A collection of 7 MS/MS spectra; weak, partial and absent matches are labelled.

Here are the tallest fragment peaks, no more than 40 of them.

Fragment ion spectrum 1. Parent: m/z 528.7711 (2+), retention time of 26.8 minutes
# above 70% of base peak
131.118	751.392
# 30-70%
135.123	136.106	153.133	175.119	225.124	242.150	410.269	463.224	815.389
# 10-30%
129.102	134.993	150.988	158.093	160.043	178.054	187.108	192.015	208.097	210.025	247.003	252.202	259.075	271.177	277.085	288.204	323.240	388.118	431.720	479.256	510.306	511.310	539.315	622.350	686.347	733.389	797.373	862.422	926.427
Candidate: LQEM(+15.99)ESAVK(+6.02)
Est. probability: 99%
Alternative assignments: none
PTMs: oxidation on M4 and a heavy SILAC label on K9; Precursor error: +1.1 ppm; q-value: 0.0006; Residues whose order the peaks leave open: L1-Q2
Identified fragments: y7-CH4SO at 751.39; y1 at 153.13; b2 at 242.15; y7 at 815.39; y1-H2O at 135.12; b2-NH3 at 225.12; y1-NH3 at 136.11; y8-H2O 2+ at 463.22; y4 at 410.27; y5 at 539.32; y2 at 252.20; y6-CH4SO at 622.35; y6 at 686.35; y8-NH3 at 926.43; y7-H2O at 797.37; y3 at 323.24

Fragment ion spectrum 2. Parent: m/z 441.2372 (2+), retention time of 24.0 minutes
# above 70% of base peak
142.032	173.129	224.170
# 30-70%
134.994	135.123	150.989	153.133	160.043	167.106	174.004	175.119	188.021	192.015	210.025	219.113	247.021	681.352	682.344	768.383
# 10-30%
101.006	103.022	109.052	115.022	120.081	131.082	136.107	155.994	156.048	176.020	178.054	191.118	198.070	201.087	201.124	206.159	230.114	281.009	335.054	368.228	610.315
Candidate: LSAEEQAK(+6.02)
Est. probability: 99%
Alternative assignments: none
PTMs: a heavy SILAC label on K8; Precursor error: +0.1 ppm; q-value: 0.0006; Residues whose order the peaks leave open: E4-Q6
Identified fragments: a2 at 173.13; y2 at 224.17; y7 at 768.38; y1-H2O at 135.12; y6 at 681.35; y1 at 153.13; y1-NH3 at 136.11; b2 at 201.12; y5 at 610.32; y2-H2O at 206.16

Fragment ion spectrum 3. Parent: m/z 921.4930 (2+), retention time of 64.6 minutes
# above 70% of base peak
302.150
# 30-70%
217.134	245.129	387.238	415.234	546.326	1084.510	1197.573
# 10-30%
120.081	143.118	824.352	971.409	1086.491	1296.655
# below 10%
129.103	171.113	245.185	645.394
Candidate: VNSEQEHFLIVPFGLL
Est. probability: 90%
Alternative assignments: none
PTMs: none; Precursor error: -0.5 ppm; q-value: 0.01; Residues whose order the peaks leave open: V1-H7, P12-G14
Identified fragments: internal-PFG at 302.15; y5 at 546.33; internal-PF-CO at 217.13; b10 at 1197.57; b9 at 1084.51; internal-PF at 245.13; internal-PFGL at 415.23; b11 at 1296.66; b8 at 971.41; b7 at 824.35; F immonium at 120.08; internal-GL-CO at 143.12; y6 at 645.39; internal-GL at 171.11; y2 at 245.19

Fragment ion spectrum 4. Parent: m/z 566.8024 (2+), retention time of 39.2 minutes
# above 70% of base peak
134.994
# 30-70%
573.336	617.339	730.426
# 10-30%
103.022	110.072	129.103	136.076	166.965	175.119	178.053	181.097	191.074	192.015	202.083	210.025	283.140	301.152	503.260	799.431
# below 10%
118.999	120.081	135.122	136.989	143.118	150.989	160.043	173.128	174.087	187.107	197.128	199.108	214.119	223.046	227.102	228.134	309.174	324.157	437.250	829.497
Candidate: YGIPEPPEPK(+6.02)
Est. probability: 55%
Alternative assignments: none
Identified fragments: y5 at 573.34; Y immonium at 136.08; y7 at 799.43; y1-H2O at 135.12

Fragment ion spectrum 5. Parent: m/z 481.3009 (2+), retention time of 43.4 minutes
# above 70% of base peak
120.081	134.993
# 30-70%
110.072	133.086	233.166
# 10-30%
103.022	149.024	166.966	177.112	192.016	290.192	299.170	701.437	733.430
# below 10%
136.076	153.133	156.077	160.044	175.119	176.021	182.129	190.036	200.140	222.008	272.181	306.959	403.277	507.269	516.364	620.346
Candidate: LFNAIIHK(+6.02)
Est. probability: 80%
Alternative assignments: none
Identified fragments: F immonium at 120.08; a2 at 233.17; H immonium at 110.07; y2 at 290.19; y6 at 701.44; internal-NAI at 299.17; y2-H2O at 272.18; y4 at 516.36; y3 at 403.28; y1 at 153.13

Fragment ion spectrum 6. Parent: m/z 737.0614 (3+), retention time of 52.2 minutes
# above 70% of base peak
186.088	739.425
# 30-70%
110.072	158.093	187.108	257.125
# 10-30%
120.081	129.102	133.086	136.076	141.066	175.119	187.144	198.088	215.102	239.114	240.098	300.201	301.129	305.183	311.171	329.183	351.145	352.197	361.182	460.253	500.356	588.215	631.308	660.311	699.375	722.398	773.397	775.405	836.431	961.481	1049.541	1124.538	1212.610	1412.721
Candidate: NAALNTIVTVYNVHGDQVFK(+6.02)
Est. probability: 90%
Alternative assignments: none
PTMs: a heavy SILAC label on K20; Precursor error: -0.5 ppm; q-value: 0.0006; Residues whose order the peaks leave open: N1-A2, L4-V8, T9-V10, N12-V13, G15-V18, F19-K20
Identified fragments: b2 at 186.09; a2 at 158.09; b3 at 257.13; H immonium at 110.07; y7 at 836.43; F immonium at 120.08; internal-LNT at 329.18; y6 at 699.38; y9 at 1049.54; y10 at 1212.61; Y immonium at 136.08; b3-NH3 at 240.10; b3-H2O at 239.11; internal-LNT-H2O at 311.17; b4-H2O at 352.20; y2 at 300.20; b15-H2O 2+ at 775.41; y12 at 1412.72

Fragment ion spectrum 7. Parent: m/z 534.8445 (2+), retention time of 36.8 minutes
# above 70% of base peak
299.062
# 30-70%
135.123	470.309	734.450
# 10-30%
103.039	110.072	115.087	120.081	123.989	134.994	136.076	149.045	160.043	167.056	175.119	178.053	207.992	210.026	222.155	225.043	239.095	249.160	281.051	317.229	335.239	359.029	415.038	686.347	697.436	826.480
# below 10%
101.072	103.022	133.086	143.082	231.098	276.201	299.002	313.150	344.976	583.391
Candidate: SK(+6.02)LPNTVLGK(+6.02)
Est. probability: 30%
Alternative assignments: none
Identified fragments: y1-H2O at 135.12; y7 at 734.45; b2 at 222.16; b3 at 335.24; b3-H2O at 317.23

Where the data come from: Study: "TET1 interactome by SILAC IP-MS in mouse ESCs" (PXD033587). The sample derives from Mus musculus. The study asks whether TET1 has catalytic activity-independent functions at bivalent genes in mouse embryonic stem cells by mapping its protein interactome. FLAG-tagged TET1 immunoprecipitates were compared with empty-vector immunoprecipitates by SILAC, in two label-swapped biological replicates. FLAG immunoprecipitation, SDS elution, SDS-PAGE with 5-7 gel slices per lane, trypsin digestion; nano reverse-phase C18 LC, LTQ-Orbitrap Velos with CID; SILAC light versus heavy (Lys6 or Lys8/Arg10) label swap. Sample conditions: material: embryonic stem cells; silac mix: Tet1 FLAG IP (light) vs empty vector IP (heavy). The protease here was trypsin. Acquisition details: instrument LTQ Orbitrap Velos, fragmentation HCD.